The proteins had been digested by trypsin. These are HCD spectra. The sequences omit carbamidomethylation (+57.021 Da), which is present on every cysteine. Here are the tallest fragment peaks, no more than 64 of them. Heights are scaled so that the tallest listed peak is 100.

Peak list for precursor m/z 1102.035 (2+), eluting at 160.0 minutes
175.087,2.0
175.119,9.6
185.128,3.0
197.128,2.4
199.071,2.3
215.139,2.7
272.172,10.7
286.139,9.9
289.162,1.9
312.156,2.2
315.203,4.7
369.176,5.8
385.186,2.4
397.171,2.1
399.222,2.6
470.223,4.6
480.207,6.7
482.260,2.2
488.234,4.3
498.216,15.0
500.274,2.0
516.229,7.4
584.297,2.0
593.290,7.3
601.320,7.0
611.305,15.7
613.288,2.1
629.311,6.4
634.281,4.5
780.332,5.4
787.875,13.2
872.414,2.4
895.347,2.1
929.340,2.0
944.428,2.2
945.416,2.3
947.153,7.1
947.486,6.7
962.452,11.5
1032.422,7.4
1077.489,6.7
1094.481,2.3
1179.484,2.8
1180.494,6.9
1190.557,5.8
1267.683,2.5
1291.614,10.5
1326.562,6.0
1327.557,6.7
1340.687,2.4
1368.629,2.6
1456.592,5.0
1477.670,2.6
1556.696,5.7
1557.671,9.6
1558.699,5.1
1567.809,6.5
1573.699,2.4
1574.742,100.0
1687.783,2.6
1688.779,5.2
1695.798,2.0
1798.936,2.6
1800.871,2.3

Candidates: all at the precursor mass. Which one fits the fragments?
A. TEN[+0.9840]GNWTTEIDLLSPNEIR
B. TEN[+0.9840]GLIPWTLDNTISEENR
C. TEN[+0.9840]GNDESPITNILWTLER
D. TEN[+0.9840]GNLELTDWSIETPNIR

B, which is TEN[+0.9840]GLIPWTLDNTISEENR. Matches among the b and y ions: 1 for A, 11 for B, 1 for C and 2 for D.

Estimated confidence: 0.99
Fragment annotation: 175.12 y1, 197.13 int TL-H2O, 215.14 int TL, 286.14 int N[+0.9840]GL, 289.16 y2, 385.19 int PWT, 399.22 int N[+0.9840]GLI, 488.23 a5, 498.22 b5-H2O, 516.23 b5, 601.32 a6, 611.31 b6-H2O, 629.31 b6, 634.28 y5, 787.88 y13 2+, 962.45 y8, 1077.49 y9, 1190.56 y10, 1291.61 y11, 1574.74 y13